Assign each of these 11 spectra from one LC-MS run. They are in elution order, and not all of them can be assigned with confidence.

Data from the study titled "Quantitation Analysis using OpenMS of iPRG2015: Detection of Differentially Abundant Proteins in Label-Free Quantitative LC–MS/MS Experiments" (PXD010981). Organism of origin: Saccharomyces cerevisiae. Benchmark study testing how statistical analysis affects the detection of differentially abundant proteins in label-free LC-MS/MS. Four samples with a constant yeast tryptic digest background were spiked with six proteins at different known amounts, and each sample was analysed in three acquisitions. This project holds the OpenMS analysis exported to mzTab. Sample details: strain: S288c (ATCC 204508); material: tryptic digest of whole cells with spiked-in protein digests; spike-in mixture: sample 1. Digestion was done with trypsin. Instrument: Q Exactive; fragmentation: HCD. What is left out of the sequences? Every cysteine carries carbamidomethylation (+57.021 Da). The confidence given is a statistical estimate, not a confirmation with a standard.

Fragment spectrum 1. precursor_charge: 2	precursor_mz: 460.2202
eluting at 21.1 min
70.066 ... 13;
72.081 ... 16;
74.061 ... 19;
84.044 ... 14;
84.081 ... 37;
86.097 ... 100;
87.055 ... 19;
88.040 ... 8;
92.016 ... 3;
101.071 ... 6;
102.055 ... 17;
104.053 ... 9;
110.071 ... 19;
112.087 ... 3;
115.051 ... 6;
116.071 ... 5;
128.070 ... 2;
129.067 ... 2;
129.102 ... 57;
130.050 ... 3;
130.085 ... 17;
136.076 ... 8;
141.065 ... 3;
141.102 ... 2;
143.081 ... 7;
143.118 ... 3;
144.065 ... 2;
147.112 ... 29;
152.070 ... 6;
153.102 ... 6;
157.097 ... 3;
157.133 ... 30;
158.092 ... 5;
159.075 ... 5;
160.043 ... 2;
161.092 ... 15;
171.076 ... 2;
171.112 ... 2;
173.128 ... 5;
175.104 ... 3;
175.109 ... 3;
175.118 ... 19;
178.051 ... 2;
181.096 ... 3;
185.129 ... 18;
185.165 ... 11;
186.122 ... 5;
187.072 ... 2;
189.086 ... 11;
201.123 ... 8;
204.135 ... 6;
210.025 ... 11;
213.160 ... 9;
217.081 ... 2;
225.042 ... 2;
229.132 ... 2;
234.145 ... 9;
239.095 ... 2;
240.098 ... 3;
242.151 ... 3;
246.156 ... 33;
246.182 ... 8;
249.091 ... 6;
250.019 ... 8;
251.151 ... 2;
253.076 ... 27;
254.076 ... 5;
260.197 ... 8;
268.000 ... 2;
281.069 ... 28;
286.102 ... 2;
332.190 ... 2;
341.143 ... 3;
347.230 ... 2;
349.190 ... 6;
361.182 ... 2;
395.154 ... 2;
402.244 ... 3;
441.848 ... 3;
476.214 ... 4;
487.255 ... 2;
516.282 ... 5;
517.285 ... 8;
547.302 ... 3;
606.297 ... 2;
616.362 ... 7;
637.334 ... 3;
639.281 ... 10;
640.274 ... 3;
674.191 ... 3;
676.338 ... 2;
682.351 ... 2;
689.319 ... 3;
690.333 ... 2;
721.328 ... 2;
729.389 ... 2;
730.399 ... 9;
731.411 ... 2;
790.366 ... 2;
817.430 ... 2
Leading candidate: GGEEEALSK
Assignment confidence: 0.98
Elemental formula: C37H62N10O17; Protein: mRNA-binding protein PUF2 (PUF2, Q12221); Measured neutral mass: 918.426 Da
Assigned peaks: 84.044 -> imm E-H2O, 84.081 -> imm K-NH3, 86.097 -> imm L/I, 87.055 -> a(2), 102.055 -> imm E, 115.051 -> b(2), 129.102 -> y(1)-H2O, 130.085 -> y(1)-NH3, 147.112 -> y(1), 201.123 -> y(4)-NH3^2, 234.145 -> y(2), 347.230 -> y(3), 547.302 -> y(5), 676.338 -> y(6)

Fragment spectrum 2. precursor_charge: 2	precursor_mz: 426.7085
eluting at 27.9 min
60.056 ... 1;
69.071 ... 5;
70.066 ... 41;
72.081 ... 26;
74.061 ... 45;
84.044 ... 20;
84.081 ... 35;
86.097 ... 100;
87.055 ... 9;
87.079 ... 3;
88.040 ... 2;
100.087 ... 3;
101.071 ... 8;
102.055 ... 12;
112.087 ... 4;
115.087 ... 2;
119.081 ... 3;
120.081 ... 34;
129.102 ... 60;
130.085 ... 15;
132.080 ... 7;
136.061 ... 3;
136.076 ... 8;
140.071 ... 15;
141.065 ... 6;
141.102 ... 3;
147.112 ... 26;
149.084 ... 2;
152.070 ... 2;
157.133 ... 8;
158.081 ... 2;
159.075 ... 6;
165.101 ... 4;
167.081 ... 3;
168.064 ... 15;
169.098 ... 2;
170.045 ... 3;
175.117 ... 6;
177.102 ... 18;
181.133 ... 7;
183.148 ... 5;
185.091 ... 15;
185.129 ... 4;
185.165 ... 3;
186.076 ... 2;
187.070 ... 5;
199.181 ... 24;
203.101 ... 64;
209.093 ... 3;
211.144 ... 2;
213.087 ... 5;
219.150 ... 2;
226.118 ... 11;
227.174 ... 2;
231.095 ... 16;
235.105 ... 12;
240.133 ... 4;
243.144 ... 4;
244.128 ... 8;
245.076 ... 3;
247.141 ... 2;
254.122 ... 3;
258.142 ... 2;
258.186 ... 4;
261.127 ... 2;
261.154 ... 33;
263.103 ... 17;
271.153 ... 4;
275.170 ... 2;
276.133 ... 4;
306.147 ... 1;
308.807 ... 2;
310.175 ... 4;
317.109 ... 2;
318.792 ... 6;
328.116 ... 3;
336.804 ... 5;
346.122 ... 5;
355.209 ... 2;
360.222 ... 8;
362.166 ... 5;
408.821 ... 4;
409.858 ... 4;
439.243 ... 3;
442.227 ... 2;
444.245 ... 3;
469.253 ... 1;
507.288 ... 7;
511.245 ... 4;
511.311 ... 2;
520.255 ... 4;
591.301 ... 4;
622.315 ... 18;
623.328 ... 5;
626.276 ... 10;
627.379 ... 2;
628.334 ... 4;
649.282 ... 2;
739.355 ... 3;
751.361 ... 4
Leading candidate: TEDFVNK
Assignment confidence: 0.99
Elemental formula: C37H57N9O14; Protein: Heat shock protein 70 homolog LHS1 (LHS1, P36016); Measured neutral mass: 851.402 Da
Assigned peaks: 72.081 -> imm V, 74.061 -> a(1), 84.044 -> imm E-H2O, 84.081 -> imm K-NH3, 87.055 -> imm N, 88.040 -> imm D, 102.055 -> imm E, 120.081 -> imm F, 129.102 -> y(1)-H2O, 130.085 -> y(1)-NH3, 147.112 -> y(1), 203.101 -> a(2), 213.087 -> b(2)-H2O, 231.095 -> b(2), 243.144 -> y(2)-H2O, 244.128 -> y(2)-NH3, 261.154 -> y(2), 346.122 -> b(3), 360.222 -> y(3), 362.166 -> internal DFV, 507.288 -> y(4), 622.315 -> y(5), 751.361 -> y(6)

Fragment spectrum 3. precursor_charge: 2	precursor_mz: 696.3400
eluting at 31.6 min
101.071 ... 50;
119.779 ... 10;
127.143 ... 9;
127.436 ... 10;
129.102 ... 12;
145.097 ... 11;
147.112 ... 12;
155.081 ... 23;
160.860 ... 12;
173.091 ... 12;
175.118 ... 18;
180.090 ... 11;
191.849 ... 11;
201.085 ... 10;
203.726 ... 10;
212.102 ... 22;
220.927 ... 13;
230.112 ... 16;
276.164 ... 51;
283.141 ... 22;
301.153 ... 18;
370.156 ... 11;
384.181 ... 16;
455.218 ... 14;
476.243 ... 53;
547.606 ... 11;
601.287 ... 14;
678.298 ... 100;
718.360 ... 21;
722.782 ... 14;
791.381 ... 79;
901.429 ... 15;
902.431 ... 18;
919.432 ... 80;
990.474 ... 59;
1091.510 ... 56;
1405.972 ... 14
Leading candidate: ATQTAQISDAETR
Assignment confidence: 0.99
Elemental formula: C55H94N18O24; Protein: Origin recognition complex subunit 1 (ORC1, P54784); Measured neutral mass: 1390.665 Da
Assigned peaks: 101.071 -> imm Q, 145.097 -> a(2), 155.081 -> b(2)-H2O, 173.091 -> b(2), 175.118 -> y(1), 201.085 -> internal AE, 212.102 -> internal TQ-H2O, 230.112 -> internal TQ, 276.164 -> y(2), 283.141 -> b(3)-H2O, 384.181 -> b(4)-H2O, 455.218 -> b(5)-H2O, 476.243 -> y(4), 601.287 -> b(6), 678.298 -> y(6), 791.381 -> y(7), 901.429 -> y(8)-H2O, 919.432 -> y(8), 990.474 -> y(9), 1091.510 -> y(10)

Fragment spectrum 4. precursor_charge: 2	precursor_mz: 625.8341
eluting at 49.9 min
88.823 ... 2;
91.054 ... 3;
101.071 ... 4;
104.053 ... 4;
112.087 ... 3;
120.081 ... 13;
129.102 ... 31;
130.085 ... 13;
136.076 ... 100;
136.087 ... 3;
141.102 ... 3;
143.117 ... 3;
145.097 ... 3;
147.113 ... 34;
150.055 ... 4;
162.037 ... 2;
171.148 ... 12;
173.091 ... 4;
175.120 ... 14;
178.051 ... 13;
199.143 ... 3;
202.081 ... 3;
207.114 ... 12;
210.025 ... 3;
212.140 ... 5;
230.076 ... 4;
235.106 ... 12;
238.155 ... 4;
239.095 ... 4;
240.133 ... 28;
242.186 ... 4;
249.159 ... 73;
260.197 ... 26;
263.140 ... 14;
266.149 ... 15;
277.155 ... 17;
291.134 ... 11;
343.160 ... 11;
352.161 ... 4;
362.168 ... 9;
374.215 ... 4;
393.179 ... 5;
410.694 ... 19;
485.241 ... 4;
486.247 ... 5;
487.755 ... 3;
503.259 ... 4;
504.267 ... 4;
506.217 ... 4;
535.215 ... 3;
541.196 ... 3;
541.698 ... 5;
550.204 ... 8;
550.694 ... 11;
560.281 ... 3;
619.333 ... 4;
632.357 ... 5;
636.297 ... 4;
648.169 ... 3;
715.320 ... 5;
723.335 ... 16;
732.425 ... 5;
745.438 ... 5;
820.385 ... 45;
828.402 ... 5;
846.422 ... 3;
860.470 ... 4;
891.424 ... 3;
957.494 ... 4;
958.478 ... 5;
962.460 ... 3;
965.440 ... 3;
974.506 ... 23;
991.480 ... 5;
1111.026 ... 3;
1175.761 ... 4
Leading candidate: YINDLKEDLK
Assignment confidence: 0.99
Elemental formula: C56H91N13O19; Protein: Nuclear cap-binding protein complex subunit 1 (STO1, P34160); Measured neutral mass: 1249.654 Da
Assigned peaks: 129.102 -> y(1)-H2O, 130.085 -> y(1)-NH3, 136.076 -> imm Y, 147.113 -> y(1), 202.081 -> internal ND-CO, 230.076 -> internal ND, 242.186 -> y(2)-H2O, 249.159 -> a(2), 260.197 -> y(2), 277.155 -> b(2), 343.160 -> internal IND, 486.247 -> y(4)-H2O, 487.755 -> y(8)^2, 504.267 -> y(4), 506.217 -> b(4), 632.357 -> y(5), 745.438 -> y(6), 860.470 -> y(7), 957.494 -> y(8)-NH3, 974.506 -> y(8), 991.480 -> b(8)

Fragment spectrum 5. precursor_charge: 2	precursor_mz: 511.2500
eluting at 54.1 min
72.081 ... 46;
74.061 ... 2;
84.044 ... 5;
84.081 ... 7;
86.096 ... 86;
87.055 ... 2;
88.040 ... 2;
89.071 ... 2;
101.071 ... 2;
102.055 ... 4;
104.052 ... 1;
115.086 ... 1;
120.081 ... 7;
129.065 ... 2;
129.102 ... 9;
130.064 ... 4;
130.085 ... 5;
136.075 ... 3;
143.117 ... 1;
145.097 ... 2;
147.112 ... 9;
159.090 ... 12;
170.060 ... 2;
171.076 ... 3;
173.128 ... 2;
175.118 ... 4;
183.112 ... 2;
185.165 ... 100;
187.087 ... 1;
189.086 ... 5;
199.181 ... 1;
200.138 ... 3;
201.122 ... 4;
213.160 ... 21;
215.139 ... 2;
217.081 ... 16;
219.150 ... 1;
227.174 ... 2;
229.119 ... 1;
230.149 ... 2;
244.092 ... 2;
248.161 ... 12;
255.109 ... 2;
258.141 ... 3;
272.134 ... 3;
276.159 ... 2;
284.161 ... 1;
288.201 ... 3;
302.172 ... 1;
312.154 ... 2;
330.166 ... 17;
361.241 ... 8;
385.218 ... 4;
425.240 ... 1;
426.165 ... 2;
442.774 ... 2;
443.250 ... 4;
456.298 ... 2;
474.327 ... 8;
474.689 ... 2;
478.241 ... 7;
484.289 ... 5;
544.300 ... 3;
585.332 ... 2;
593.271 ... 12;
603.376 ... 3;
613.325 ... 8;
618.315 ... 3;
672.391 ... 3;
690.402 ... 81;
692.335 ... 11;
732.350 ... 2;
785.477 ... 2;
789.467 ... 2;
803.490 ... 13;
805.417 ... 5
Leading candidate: TDIVDMATR
Assignment confidence: 0.99
Elemental formula: C41H72N12O16S; Protein: Ubiquitin fusion degradation protein 4 (UFD4, P33202); Measured neutral mass: 1020.485 Da
Assigned peaks: 72.081 -> imm V, 74.061 -> a(1), 86.096 -> imm L/I, 88.040 -> imm D, 104.052 -> imm M, 175.118 -> y(1), 189.086 -> a(2), 217.081 -> b(2), 302.172 -> a(3), 312.154 -> b(3)-H2O, 330.166 -> b(3), 478.241 -> y(4), 593.271 -> y(5), 692.335 -> y(6), 805.417 -> y(7)

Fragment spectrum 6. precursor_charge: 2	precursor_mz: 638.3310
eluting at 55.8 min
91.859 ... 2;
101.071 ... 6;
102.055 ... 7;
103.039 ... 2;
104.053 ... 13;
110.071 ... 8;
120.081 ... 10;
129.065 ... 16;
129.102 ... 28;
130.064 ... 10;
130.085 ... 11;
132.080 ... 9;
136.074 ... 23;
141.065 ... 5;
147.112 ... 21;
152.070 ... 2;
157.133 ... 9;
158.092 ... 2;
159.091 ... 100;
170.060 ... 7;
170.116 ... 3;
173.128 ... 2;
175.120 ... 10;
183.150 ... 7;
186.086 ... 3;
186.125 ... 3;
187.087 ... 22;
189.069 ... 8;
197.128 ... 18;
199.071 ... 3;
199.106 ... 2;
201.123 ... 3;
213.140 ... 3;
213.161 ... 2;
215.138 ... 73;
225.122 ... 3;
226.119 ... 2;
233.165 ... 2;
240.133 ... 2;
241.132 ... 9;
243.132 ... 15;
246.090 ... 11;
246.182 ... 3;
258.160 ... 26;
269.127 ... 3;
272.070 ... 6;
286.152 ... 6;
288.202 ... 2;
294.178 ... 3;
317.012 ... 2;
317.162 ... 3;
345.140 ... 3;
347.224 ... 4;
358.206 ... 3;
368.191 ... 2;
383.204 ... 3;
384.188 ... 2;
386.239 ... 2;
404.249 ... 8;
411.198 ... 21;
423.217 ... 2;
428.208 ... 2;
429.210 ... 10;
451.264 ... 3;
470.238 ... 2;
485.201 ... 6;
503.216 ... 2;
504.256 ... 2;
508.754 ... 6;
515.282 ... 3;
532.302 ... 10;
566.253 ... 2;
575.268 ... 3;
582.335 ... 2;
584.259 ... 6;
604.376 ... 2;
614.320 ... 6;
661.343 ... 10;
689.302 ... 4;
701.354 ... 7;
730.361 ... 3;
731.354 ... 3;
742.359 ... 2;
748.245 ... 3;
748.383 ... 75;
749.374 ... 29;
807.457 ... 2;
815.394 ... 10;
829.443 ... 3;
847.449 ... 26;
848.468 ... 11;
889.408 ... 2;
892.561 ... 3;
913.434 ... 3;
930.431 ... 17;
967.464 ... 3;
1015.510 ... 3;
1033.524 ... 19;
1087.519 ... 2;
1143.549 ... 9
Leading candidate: EIWVSEQGTVK
Assignment confidence: 0.99
Elemental formula: C57H90N14O19; Protein: Protein GCN20 (GCN20, P43535); Measured neutral mass: 1274.647 Da
Assigned peaks: 101.071 -> imm Q, 102.055 -> a(1), 129.102 -> y(1)-H2O, 130.085 -> y(1)-NH3, 147.112 -> y(1), 158.092 -> internal QG-CO, 159.091 -> imm W, 173.128 -> internal TV-CO, 186.086 -> internal QG, 201.123 -> internal TV, 215.138 -> a(2), 225.122 -> b(2)-H2O, 243.132 -> b(2), 246.182 -> y(2), 258.160 -> internal WV-CO, 286.152 -> internal WV, 345.140 -> internal SEQ, 347.224 -> y(3), 386.239 -> y(4)-H2O, 404.249 -> y(4), 411.198 -> b(3)-H2O, 429.210 -> b(3), 508.754 -> y(9)-NH3^2, 515.282 -> y(5)-NH3, 532.302 -> y(5), 661.343 -> y(6), 730.361 -> y(7)-H2O, 731.354 -> y(7)-NH3, 748.383 -> y(7), 829.443 -> y(8)-H2O, 847.449 -> y(8), 1015.510 -> y(9)-H2O, 1033.524 -> y(9)

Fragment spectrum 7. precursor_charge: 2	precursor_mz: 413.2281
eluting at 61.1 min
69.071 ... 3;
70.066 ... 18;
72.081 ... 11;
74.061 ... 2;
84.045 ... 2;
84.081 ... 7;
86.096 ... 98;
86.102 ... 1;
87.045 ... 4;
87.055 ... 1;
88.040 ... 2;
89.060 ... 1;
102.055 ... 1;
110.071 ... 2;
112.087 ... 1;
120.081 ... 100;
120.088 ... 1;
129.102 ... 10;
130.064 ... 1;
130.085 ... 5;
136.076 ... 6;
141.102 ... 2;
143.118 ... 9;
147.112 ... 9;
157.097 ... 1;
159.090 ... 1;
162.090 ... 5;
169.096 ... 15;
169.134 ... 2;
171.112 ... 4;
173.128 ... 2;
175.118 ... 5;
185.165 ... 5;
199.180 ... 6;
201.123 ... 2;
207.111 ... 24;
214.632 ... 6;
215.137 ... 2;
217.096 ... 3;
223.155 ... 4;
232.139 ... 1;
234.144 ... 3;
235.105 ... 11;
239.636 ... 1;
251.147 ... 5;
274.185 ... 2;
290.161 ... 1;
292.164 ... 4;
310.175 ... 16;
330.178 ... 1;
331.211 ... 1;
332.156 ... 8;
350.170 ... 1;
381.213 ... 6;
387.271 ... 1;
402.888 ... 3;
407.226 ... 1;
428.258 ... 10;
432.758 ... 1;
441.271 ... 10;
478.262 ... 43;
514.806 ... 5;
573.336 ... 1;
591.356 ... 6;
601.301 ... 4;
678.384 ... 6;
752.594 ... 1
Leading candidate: FSIPAYK
Assignment confidence: 0.99
Elemental formula: C41H60N8O10; Protein: Oxysterol-binding protein homolog 7 (OSH7, P38755); Measured neutral mass: 824.442 Da
Assigned peaks: 70.066 -> imm P, 84.081 -> imm K-NH3, 86.096 -> imm L/I, 120.081 -> imm F, 129.102 -> y(1)-H2O, 130.085 -> y(1)-NH3, 136.076 -> imm Y, 141.102 -> internal PA-CO, 147.112 -> y(1), 169.096 -> internal PA, 173.128 -> internal SI-CO, 201.123 -> internal SI, 207.111 -> a(2), 217.096 -> b(2)-H2O, 235.105 -> b(2), 239.636 -> y(4)^2, 292.164 -> y(2)-H2O, 310.175 -> y(2), 330.178 -> b(3)-H2O, 381.213 -> y(3), 478.262 -> y(4), 591.356 -> y(5), 678.384 -> y(6)

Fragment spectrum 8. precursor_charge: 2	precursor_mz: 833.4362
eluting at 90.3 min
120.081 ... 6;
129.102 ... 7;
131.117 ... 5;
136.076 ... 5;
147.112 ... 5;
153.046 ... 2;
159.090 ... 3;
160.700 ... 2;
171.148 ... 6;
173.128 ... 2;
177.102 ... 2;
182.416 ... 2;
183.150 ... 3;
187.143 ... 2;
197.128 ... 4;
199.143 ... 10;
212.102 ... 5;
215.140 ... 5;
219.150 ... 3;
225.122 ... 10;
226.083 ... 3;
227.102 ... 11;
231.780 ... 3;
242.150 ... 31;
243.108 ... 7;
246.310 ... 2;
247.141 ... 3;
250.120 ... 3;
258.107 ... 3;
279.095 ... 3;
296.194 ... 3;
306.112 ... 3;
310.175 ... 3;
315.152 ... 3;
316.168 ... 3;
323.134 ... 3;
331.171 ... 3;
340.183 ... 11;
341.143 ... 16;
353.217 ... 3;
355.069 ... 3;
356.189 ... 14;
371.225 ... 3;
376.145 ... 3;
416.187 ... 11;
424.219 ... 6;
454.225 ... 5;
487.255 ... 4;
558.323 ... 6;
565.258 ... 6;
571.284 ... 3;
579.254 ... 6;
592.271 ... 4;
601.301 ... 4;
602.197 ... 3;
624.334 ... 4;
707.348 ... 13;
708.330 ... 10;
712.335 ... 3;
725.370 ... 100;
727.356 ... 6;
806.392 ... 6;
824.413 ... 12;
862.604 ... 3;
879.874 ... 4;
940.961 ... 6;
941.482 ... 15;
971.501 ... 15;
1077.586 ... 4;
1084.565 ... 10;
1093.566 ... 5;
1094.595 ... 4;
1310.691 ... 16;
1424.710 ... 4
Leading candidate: IQNPEIFVPGFNYK
Assignment confidence: 0.99
Elemental formula: C80H116N18O21; Protein: Ubiquinone biosynthesis O-methyltransferase, mitochondrial (COQ3, P27680); Measured neutral mass: 1664.858 Da
Assigned peaks: 120.081 -> imm F, 129.102 -> y(1)-H2O, 136.076 -> imm Y, 147.112 -> y(1), 197.128 -> internal VP, 212.102 -> internal NP, 219.150 -> internal FV-CO, 225.122 -> b(2)-NH3, 227.102 -> internal PE, 242.150 -> b(2), 243.108 -> internal QN, 247.141 -> internal FV, 310.175 -> y(2), 323.134 -> internal NPE-H2O, 341.143 -> internal NPE, 356.189 -> b(3), 424.219 -> y(3), 487.255 -> internal PEIF, 565.258 -> b(5)-NH3, 571.284 -> y(4), 579.254 -> internal PGFNY, 708.330 -> y(6)-NH3, 725.370 -> y(6), 971.501 -> y(8), 1077.586 -> b(10)-H2O, 1084.565 -> y(9), 1310.691 -> y(11), 1424.710 -> y(12)

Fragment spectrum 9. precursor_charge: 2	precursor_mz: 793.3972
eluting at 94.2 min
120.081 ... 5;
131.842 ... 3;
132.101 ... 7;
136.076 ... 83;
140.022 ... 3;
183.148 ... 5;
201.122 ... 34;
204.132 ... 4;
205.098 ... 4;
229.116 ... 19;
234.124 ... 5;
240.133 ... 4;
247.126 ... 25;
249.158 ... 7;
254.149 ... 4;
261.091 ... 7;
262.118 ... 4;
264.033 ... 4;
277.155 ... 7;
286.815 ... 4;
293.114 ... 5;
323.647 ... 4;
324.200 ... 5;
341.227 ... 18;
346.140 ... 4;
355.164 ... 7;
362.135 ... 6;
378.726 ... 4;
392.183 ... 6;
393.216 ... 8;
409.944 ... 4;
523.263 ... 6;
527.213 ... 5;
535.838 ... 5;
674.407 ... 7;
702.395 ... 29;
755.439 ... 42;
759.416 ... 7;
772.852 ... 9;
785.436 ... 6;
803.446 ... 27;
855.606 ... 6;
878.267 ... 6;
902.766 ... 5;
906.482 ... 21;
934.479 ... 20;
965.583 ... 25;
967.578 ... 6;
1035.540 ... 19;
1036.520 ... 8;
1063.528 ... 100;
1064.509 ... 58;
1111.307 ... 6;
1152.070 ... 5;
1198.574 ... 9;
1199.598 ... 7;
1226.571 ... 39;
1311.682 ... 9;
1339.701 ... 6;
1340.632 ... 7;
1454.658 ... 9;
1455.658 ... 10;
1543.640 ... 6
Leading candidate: RALPTYTMEYLDI
Assignment confidence: 0.99
Elemental formula: C72H112N16O22S; Protein: U3 small nucleolar RNA-associated protein 8 (UTP8, P53276); Measured neutral mass: 1584.780 Da
Assigned peaks: 132.101 -> y(1), 136.076 -> imm Y, 229.116 -> y(2)-H2O, 247.126 -> y(2), 249.158 -> internal YL-CO, 261.091 -> internal ME, 277.155 -> internal YL, 293.114 -> internal EY, 324.200 -> b(3)-NH3, 341.227 -> b(3), 362.135 -> internal TME, 392.183 -> internal YLD, 393.216 -> b(7)-H2O^2, 523.263 -> b(9)-H2O^2, 702.395 -> b(6), 785.436 -> b(7)-H2O, 803.446 -> b(7), 906.482 -> a(8), 934.479 -> b(8), 1063.528 -> b(9), 1226.571 -> b(10), 1340.632 -> y(11)-H2O

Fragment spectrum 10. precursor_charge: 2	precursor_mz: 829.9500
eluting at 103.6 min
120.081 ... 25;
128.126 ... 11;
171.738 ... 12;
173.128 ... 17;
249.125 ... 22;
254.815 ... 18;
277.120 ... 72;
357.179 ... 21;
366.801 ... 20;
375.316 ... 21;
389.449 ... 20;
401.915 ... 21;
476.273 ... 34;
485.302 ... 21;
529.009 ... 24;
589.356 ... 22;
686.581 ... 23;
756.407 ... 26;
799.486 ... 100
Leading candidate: FELNLQDPIITDLK
Assignment confidence: 0.90
Elemental formula: C76H123N17O24; Protein: NET1-associated nuclear protein 1 (NAN1, Q02931); Measured neutral mass: 1657.885 Da
Assigned peaks: 120.081 -> imm F, 249.125 -> a(2), 277.120 -> b(2), 357.179 -> internal ELN, 476.273 -> y(4), 589.356 -> y(5), 756.407 -> y(13)^2, 799.486 -> y(7)

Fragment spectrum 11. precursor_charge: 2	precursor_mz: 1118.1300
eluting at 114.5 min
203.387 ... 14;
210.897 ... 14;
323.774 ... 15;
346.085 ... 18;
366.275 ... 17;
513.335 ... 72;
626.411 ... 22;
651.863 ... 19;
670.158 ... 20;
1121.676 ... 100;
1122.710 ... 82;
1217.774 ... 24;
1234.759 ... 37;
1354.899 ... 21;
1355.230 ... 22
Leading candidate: ISNATTNGEILPGILDLPVGLK
Assignment confidence: 0.60
Measured neutral mass: 2234.245 Da
Assigned peaks: 513.335 -> y(5), 626.411 -> y(6), 1121.676 -> y(11), 1217.774 -> y(12)-NH3, 1234.759 -> y(12)